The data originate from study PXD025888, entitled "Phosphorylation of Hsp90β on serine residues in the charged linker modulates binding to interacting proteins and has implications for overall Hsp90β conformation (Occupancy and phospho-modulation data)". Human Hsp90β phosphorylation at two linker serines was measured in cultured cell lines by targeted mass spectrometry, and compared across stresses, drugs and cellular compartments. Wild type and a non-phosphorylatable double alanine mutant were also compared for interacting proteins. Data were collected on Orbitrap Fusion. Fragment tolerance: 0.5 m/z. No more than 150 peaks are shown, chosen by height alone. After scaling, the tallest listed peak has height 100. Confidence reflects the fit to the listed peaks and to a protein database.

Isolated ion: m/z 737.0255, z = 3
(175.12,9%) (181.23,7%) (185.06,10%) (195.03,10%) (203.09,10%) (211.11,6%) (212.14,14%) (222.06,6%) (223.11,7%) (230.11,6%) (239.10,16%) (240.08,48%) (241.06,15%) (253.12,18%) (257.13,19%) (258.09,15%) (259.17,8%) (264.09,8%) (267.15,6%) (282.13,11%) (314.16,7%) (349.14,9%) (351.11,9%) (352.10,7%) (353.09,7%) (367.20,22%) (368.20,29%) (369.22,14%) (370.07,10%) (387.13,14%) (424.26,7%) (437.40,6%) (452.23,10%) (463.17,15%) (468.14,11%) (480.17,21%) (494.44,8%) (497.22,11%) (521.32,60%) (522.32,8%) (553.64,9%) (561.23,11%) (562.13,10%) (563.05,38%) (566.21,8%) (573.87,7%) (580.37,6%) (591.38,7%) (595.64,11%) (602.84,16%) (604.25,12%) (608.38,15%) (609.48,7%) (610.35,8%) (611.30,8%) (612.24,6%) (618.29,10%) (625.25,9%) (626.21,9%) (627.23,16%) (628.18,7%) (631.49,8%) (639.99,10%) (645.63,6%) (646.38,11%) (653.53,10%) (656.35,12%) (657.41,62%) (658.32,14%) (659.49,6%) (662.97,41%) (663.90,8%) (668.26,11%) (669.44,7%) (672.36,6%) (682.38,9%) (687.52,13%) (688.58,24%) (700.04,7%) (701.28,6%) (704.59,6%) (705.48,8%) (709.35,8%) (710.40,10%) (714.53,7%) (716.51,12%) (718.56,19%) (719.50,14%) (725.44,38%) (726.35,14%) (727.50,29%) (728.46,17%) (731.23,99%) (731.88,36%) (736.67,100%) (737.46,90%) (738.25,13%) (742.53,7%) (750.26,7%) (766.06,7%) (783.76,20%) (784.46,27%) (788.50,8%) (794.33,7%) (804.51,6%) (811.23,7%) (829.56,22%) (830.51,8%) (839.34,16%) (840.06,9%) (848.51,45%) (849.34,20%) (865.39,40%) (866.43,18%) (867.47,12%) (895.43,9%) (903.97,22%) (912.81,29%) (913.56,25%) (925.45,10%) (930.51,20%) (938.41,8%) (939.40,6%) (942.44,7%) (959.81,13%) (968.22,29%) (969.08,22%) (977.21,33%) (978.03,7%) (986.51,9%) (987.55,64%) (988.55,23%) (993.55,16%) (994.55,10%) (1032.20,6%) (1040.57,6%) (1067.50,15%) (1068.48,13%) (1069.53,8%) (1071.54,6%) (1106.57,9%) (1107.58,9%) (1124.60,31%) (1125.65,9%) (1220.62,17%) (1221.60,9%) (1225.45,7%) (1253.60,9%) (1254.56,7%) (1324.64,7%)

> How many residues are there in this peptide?
Its length is 20 residues.

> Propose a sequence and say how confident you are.
QQQEELEAEHGTGDK(+8.01)PAAPR(+10.01) (confidence 99%)

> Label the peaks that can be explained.
y1 = 185.06, b2-18 = 239.10, b2-17 = 240.08, b2 = 257.13, y2 = 282.13, y3 = 353.09, b3-18 = 367.20, b3-17 = 368.20, y4 = 424.26, y10^2 = 494.44, b4-17 = 497.22, y5 = 521.32, y5 13C = 522.32, y11^2 = 563.05, b5-18 = 625.25, y12^2 = 627.23, y6 = 657.41, y6 13C = 658.32, y13^2 = 662.97, y14^2 = 727.50, p-18^3 = 731.23, y8 = 829.56, y8 13C = 830.51, y16^2 = 848.51, y9 = 930.51, b8-18 = 938.41, y18^2 = 977.21, y10 = 987.55, y10 13C = 988.55, b9-18 = 1067.50, b9-18 13C = 1068.48, y11 = 1124.60, y11 13C = 1125.65, y12 = 1253.60, y12 13C = 1254.56, y13 = 1324.64

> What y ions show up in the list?
y1, y2, y3, y4, y5, y6, y8, y9, y10, y11, y12, y13, y14, y16 and y18.